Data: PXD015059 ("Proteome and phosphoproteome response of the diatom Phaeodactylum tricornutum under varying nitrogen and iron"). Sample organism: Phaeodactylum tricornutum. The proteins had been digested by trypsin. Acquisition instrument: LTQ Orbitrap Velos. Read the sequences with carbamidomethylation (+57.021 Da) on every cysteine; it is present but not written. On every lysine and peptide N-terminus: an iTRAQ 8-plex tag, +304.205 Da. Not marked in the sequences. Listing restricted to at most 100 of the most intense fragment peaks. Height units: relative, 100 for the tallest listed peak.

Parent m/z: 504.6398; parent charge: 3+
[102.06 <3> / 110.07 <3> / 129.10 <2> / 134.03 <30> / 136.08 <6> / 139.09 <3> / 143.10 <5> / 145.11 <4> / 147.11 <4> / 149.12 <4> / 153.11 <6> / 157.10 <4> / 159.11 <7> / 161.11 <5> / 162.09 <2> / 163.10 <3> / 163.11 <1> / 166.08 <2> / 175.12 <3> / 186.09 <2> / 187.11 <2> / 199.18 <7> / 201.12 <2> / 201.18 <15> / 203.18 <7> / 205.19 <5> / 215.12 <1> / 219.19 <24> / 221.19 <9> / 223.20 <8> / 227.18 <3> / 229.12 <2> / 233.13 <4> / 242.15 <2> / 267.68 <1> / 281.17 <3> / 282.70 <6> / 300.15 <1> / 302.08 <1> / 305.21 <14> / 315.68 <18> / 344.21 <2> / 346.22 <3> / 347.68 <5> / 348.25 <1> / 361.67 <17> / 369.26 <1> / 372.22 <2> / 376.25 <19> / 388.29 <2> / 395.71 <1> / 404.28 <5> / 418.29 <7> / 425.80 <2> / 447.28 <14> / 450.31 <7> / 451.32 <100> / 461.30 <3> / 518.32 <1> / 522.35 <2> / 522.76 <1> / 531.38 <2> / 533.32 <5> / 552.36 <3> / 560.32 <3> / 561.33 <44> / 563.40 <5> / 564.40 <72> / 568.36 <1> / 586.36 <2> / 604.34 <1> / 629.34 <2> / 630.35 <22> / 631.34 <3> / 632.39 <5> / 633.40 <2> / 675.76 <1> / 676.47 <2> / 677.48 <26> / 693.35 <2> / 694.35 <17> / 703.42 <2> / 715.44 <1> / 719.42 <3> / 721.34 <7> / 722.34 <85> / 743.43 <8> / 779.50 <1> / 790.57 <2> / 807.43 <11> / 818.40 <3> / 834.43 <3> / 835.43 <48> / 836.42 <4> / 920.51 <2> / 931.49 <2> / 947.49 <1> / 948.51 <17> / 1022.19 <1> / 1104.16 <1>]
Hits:
#1 AAN[Deamidated]CLLLK, probability 99%
Mods: deamidation on N3
Chemical formula: C53[13C]14H118N16[15N]2O18S
Matched intensity: 53%
Backbone bonds with an ion: 6 of 7
Order not shown by the fragments: N3-C4
Labelled peaks: 451.32 -> y1; 564.40 -> y2; 282.70 -> y2²⁺; 677.48 -> y3; 790.57 -> y4; 376.25 -> b1; 447.28 -> b2; 722.34 -> b4; 835.43 -> b5; 948.51 -> b6; 560.32 -> y7-NH3²⁺; 818.40 -> b5-NH3; 931.49 -> b6-NH3; 348.25 -> a1; 694.35 -> a4; 807.43 -> a5; 920.51 -> a6; 199.18 -> internal LL-CO; 227.18 -> internal LL; 305.21 -> whole tag